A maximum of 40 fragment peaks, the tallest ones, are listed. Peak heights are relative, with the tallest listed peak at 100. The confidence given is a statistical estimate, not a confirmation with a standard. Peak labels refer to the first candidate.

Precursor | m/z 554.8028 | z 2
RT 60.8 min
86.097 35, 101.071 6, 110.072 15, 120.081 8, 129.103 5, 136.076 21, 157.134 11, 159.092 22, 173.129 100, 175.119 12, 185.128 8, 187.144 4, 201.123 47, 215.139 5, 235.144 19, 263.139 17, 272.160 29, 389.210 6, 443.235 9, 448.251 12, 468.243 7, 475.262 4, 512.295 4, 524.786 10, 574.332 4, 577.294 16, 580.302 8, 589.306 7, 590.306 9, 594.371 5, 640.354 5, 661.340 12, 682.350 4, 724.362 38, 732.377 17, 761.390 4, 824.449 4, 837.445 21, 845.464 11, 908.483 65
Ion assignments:
173.129,a_2
908.483,y_8
201.123,b_2
724.362,y_6
86.097,immonium L/I
272.160,b_3
837.445,y_7
577.294,y_5
175.119,y_1
448.251,y_4
157.134,AL-28 internal
185.128,AL internal
120.081,immonium F
Putative IDs:
* TVALFESSVR | 99%
Formula: C49H81N13O16
Precursor mass error: -1.2 ppm
Bonds covered: 6 of 9
Observed mass: 1107.591 Da
Order not shown by the fragments: T1-V2, S7-V9

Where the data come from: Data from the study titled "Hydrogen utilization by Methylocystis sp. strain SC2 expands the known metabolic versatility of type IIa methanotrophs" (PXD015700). The sample was sourced from Methylocystis hydrogenophila. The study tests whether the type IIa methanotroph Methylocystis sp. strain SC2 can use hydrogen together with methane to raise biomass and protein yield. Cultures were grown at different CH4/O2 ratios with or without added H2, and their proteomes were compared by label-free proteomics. Cleaved with trypsin. The data come from Q Exactive.